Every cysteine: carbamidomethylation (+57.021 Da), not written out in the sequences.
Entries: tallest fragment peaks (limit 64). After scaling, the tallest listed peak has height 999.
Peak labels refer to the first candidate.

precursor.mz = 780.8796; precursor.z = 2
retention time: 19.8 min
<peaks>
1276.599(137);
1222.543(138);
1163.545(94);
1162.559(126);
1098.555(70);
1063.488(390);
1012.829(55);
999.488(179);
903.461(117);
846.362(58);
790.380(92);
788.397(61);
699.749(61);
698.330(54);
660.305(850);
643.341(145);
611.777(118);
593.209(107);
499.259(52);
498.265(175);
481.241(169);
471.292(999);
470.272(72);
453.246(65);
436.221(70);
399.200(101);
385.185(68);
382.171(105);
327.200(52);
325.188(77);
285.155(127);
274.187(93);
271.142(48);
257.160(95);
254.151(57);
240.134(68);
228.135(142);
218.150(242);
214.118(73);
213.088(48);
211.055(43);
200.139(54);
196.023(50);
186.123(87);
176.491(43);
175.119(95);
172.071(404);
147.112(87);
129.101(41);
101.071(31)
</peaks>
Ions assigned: 147.112 -> y1, 218.150 -> y2, 471.292 -> y5, 643.341 -> y7, 790.380 -> y8, 903.461 -> y9, 1063.488 -> y10, 1162.559 -> y11, 1276.599 -> y12, 172.071 -> b2, 285.155 -> b3, 399.200 -> b4, 498.265 -> b5, 129.101 -> y1-H2O, 200.139 -> y2-H2O, 999.488 -> y10-CH4SO, 1098.555 -> y11-CH4SO, 382.171 -> b4-NH3, 481.241 -> b5-NH3, 257.160 -> a3, 470.272 -> a5, 186.123 -> internal NV-CO, 213.088 -> internal DP, 214.118 -> internal NV, 228.135 -> internal NI, 254.151 -> internal PGV, 325.188 -> internal PGVA, 327.200 -> internal INV
Top candidate: GNINVCLM[Oxidation]GDPGVAK
P(correct): 99%
Formula: C64H109N19O22S2; Mass error: +0.7 ppm; Share of listed intensity explained: 66%; Bonds covered: 10 of 14; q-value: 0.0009; Protein's organism: Xenopus laevis; Measured neutral mass: 1559.745 Da; Order taken from the database: G1-N2, G9-D10, P11-V13

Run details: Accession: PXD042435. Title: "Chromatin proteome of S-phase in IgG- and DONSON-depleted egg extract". Source organism: Xenopus laevis. Conditions of this sample: material: egg extract replicating chromatin; fraction: band 06. The peptides come from proteins digested with trypsin. MS used: Orbitrap Fusion Lumos.